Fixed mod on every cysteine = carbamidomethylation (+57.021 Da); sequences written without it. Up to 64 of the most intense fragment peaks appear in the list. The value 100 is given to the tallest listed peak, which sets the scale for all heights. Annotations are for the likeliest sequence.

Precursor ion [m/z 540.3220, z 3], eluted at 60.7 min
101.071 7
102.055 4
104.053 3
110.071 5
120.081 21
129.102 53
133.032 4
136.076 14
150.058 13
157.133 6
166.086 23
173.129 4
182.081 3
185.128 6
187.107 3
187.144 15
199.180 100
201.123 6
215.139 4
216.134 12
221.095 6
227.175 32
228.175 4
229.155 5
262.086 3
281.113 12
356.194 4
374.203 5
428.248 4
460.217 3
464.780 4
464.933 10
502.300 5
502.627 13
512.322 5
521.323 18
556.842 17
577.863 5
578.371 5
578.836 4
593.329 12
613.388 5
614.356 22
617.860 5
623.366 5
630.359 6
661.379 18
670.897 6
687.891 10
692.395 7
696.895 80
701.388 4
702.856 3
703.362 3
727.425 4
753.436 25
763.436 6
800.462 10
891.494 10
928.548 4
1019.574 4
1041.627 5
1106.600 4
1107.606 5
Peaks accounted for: 166.09 [y1 +F], 281.11 [y2 +D], 593.33 [y5 +KLA], 692.40 [y6 +V], 763.44 [y7 +A], 891.49 [y9 +GA], 1019.57 [y10 +K], 617.86 [y12 2+ +KS], 661.38 [y13 2+ +S], 696.90 [y14 2+ +A], 464.93 [y14 3+], 753.44 [y15 2+ +L], 502.63 [y15 3+], 227.18 [b2 +LL], 577.86 [b12 2+], 687.89 [y14-H2O 2+], 199.18 [a2], 157.13 [int(LA-CO)], 185.13 [int(LA)], 216.13 [int(SK)], 374.20 [int(ASKS)], 428.25 [int(KLAD)], 120.08 [immonium F]
Call: LLASKSKGAAVKLADF
Match confidence: 99%
Could also be: -
PTMs: none
Theoretical neutral mass: 1617.9454 Da
Bonds covered: 12 of 15
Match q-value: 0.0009
Protein: Calcium/calmodulin-dependent protein kinase type II subunit delta (CAMK2D, Q13557)
Protein positions: 143-158
Taxon: Homo sapiens

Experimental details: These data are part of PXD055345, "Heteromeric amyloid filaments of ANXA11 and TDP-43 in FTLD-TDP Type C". Source organism: Homo sapiens. Experimental condition: material: prefrontal cortex, sarkosyl-insoluble filament extract; clinical group: FTLD-TDP type C; extract: sarkosyl-insoluble, chymotrypsin digest; fraction: 2. The proteins had been digested by chymotrypsin. The mass spectrometer used was Q Exactive Plus, with HCD as the fragmentation method.